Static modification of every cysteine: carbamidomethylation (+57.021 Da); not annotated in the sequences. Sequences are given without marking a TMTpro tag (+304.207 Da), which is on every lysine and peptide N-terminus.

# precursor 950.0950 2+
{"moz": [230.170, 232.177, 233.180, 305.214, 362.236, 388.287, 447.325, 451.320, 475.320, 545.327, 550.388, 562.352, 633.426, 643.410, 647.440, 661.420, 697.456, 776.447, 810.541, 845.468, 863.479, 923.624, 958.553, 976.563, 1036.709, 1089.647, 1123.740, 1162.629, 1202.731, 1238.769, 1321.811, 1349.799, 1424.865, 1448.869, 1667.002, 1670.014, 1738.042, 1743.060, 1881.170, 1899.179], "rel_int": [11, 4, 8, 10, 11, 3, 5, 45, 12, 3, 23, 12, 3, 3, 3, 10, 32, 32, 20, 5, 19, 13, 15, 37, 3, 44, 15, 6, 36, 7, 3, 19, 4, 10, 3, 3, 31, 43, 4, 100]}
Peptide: GLSVDSLLLFVK
Probability: 99%
Modifications: only the fixed ones | Monoisotopic mass: 1898.1738 Da | Backbone bonds with an ion: 11 of 11 | Neutral mass: 1898.175 Da
Fragment ions:
- 1899.179: parent
- 451.320: y1
- 1089.647: b8
- 976.563: b7
- 1202.731: b9
- 697.456: y3
- 776.447: b5
- 550.388: y2
- 810.541: y4
- 1349.799: b10
- 863.479: b6
- 1123.740: y7
- 958.553: b7-18
- 923.624: y5
- 562.352: b3
- 475.320: b2
- 362.236: b1
- 305.214: whole tag
- 1448.869: b11
- 661.420: b4
- 1238.769: y8
- 845.468: b6-18
- 447.325: a2
- 1424.865: y10
- 633.426: a4
- 1036.709: y6
- 1321.811: a10
- 643.410: b4-18

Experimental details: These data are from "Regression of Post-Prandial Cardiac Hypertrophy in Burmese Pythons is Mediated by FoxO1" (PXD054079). The sample material stems from Python bivittatus. The study asks how post-prandial cardiac hypertrophy in Burmese pythons regresses during fasting after a meal. Python ventricular tissue from several feeding timepoints (2 pythons per timepoint, 2 preparations per ventricle) was profiled by TMT-based proteomics alongside transcriptomics, and FoxO1 function was tested in cultured cardiomyocytes treated with post-fed python plasma. The digest was prepared with trypsin. The experiment used Q Exactive HF-X as its mass spectrometer. Processing: isotope clusters collapsed and converted to charge 1; other peaks left as measured.